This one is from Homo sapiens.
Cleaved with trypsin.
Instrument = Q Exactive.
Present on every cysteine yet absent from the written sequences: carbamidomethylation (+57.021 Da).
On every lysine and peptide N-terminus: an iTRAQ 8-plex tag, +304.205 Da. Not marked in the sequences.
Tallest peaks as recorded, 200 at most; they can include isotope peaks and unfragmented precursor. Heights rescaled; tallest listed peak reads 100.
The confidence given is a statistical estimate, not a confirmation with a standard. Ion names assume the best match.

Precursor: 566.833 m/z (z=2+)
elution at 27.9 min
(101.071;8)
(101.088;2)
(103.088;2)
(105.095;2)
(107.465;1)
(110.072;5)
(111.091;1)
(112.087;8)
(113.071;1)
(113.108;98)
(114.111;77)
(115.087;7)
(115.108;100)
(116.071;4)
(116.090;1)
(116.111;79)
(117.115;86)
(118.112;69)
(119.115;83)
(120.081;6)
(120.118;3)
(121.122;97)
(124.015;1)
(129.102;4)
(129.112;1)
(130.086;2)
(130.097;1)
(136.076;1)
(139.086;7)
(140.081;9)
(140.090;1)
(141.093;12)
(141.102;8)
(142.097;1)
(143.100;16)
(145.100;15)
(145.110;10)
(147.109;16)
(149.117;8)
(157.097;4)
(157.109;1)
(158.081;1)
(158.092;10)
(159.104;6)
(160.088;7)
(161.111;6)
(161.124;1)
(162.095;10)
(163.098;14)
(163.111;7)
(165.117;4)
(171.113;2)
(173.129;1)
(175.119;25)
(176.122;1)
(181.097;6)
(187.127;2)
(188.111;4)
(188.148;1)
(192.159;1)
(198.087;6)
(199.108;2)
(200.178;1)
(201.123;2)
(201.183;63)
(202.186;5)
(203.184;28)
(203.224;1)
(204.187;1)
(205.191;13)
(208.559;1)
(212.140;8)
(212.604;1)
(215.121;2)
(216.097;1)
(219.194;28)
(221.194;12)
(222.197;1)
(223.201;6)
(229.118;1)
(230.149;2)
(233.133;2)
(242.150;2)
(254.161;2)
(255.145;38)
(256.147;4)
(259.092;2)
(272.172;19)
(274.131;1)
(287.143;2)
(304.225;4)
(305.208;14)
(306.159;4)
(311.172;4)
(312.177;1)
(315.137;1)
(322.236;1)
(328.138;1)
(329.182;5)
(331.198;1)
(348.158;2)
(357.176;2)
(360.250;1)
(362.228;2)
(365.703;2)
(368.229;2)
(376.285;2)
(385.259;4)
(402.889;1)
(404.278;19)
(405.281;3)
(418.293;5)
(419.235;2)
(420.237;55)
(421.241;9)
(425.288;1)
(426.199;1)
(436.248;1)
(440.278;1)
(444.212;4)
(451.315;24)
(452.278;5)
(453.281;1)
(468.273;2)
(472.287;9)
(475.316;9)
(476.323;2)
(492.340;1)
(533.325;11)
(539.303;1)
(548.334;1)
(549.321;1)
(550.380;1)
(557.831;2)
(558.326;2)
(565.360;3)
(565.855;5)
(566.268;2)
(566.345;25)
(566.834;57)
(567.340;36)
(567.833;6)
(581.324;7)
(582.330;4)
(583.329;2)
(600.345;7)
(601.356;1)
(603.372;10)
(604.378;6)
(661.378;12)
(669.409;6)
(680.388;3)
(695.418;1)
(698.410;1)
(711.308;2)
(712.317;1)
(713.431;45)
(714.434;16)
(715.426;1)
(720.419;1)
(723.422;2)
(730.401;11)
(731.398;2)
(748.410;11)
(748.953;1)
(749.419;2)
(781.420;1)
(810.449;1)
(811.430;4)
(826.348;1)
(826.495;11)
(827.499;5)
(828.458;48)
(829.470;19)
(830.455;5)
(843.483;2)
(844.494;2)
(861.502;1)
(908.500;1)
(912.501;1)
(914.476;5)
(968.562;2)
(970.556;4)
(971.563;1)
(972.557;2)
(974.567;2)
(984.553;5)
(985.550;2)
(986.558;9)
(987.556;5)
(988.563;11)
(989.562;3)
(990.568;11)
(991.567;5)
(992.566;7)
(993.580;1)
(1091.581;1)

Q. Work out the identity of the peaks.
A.
imm(Q)	101.071
imm(R-NH3)	112.087
tag reporter	113.108
tag reporter	114.111
tag reporter	115.108
tag reporter	116.111
tag reporter	117.115
tag reporter	118.112
tag reporter	119.115
tag reporter	120.118
tag reporter	121.122
imm(R)	129.112
y1-H2O	157.109
y1-NH3	158.092
y1	175.119
y1 iso1	176.122
y2-H2O	254.161
y2-NH3	255.145
y2-NH3 iso1	256.147
y2	272.172
internal IQS-H2O	311.172
internal IQS-H2O iso1	312.177
internal IQS	329.182
y3-NH3	368.229
y3	385.259
b1	420.237
b1 iso1	421.241
y4	472.287
b2	533.325
parent-H2O++	557.831
parent-NH3++	558.326
parent++	566.834
parent++ iso1	567.340
y5	600.345
b3	661.378
y6-H2O	695.418
y6	713.431
y6 iso1	714.434
a4	720.419
b4-H2O	730.401
b4-H2O iso1	731.398
b4	748.410
b4 iso1	749.419
b5-H2O	843.483
b5-H2O iso1	844.494
b5	861.502

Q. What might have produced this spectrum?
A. DIQSLPR
Estimated confidence: 99%

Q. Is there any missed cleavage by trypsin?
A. Zero.